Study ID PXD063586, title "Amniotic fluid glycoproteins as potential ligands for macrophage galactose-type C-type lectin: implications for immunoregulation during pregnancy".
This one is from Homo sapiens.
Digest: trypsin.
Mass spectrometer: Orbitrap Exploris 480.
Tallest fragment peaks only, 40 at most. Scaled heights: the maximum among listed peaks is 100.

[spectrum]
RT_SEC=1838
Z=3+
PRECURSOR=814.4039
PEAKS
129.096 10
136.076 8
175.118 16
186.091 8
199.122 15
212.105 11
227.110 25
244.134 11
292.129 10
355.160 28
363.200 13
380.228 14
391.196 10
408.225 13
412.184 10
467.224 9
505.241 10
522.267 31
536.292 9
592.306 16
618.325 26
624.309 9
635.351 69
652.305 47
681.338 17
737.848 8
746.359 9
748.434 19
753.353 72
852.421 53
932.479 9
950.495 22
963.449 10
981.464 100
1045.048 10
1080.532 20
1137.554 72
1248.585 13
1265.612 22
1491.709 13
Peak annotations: 136.076 (imm(Y)), 175.118 (y1), 212.105 (b2), 292.129 (b3-NH3), 355.160 (PEQ internal), 380.228 (a4), 391.196 (b4-NH3), 408.225 (b4), 412.184 (PEQG internal), 467.224 (y3), 505.241 (b5-NH3), 522.267 (b5), 618.325 (b6-NH3), 624.309 (y11-H2O^2), 635.351 (b6), 652.305 (y5), 737.848 (y13-NH3^2), 746.359 (y13^2), 748.434 (b7), 753.353 (y6), 852.421 (y7), 932.479 (b9-H2O), 950.495 (b9), 963.449 (y8-H2O), 981.464 (y8), 1080.532 (y9), 1137.554 (y10), 1248.585 (y11-NH3), 1265.612 (y11), 1491.709 (y13)
ID: (+26)-QGPVNLLSDPEQGVEVTGQYER 85%
Calculated mass: 2440.1870 Da
Error: +1.2 ppm
Cleavages seen: 15 of 21
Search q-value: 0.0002
Taxon: Homo sapiens